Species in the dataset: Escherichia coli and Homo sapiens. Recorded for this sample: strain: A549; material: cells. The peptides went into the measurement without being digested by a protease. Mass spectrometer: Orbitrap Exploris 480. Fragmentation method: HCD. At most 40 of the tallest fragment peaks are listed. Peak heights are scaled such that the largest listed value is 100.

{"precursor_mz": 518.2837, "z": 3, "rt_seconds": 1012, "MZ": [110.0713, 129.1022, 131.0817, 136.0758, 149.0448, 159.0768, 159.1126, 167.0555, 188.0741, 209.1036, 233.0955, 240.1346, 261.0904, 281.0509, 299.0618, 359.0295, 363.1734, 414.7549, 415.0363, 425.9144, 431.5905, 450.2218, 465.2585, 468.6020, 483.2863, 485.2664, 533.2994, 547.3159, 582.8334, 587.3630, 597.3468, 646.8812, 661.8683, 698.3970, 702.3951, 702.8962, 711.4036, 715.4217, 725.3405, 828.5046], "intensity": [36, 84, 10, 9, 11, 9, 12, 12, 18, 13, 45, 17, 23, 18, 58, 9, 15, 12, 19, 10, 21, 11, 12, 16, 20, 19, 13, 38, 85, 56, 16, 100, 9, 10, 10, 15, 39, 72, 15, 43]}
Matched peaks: 587.3630 -> y6, 715.4217 -> y7, 828.5046 -> y8, 414.7549 -> y8^2, 483.2863 -> y9^2, 547.3159 -> y11^2, 582.8334 -> y12^2, 646.8812 -> y13^2, 431.5905 -> y13^3, 711.4036 -> y14^2, 261.0904 -> b2, 725.3405 -> b7, 363.1734 -> b7^2, 698.3970 -> y7-NH3, 702.3951 -> y14-H2O^2, 702.8962 -> y14-NH3^2, 233.0955 -> a2, 209.1036 -> internal AH, 110.0713 -> imm H
Call: MEKAGAHLQGGAKRV (very strong)
Molecular formula: C65H113N23O19S
Calculated mass: 1551.8304 Da
Mass error: -0.7 ppm
Backbone bonds with an ion: 8 of 14
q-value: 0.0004
Protein match: Glyceraldehyde-3-phosphate dehydrogenase (GAPDH, P04406)
Residues: 105-119
Taxon: Homo sapiens
Neutral mass: 1551.829 Da
Residues the ladder does not order: G5-A6, G10-V15